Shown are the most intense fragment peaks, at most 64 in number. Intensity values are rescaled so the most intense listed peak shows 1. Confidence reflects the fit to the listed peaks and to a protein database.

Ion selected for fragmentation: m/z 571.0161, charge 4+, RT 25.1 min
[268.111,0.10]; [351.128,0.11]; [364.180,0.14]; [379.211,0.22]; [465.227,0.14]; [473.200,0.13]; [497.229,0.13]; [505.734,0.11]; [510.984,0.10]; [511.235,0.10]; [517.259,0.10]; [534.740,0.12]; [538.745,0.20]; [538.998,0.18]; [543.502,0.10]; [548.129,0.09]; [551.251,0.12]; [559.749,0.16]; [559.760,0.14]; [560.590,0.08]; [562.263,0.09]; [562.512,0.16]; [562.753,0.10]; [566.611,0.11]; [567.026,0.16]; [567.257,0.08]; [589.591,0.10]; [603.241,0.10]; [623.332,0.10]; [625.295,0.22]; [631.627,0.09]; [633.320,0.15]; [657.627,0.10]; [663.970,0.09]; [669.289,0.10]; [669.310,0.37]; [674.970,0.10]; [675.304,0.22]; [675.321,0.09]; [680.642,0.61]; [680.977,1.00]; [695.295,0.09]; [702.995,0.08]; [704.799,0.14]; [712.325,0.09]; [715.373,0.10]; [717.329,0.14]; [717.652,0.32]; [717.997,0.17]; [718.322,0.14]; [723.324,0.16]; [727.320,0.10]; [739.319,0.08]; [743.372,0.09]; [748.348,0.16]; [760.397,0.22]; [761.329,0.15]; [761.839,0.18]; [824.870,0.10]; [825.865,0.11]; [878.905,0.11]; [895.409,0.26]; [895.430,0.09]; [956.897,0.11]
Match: IQHMLHIC[Carbamidomethyl]SEHFDNKDEK, 99%
Chemical formula: C97H149N29O31S2; Monoisotopic mass: 2280.0416 Da; Backbone bonds with an ion: 13 of 17; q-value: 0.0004; Observed mass: 2280.035 Da; Order not fixed by the main ion series: M4-L5, S9-E10, N14-D16
Peak labels:
mz,ion
680.977,y16^3 iso1
680.642,y16^3
669.310,b16^3
895.409,y7
760.397,b6
625.295,b10^2
379.211,b3
723.324,y17^3
748.348,y6
633.320,y5
761.329,y12^2
704.799,y11^2
473.200,internal DNKD
824.870,b13^2
623.332,b5
517.259,b8^2
712.325,b17^3
743.372,b6-NH3

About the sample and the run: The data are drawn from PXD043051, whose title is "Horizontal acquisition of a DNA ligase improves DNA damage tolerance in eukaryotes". The sample material stems from Adineta vaga. Experimental condition: material: whole animal soluble protein extract. Protease for the digest: trypsin. Mass spectrometer used: timsTOF Pro.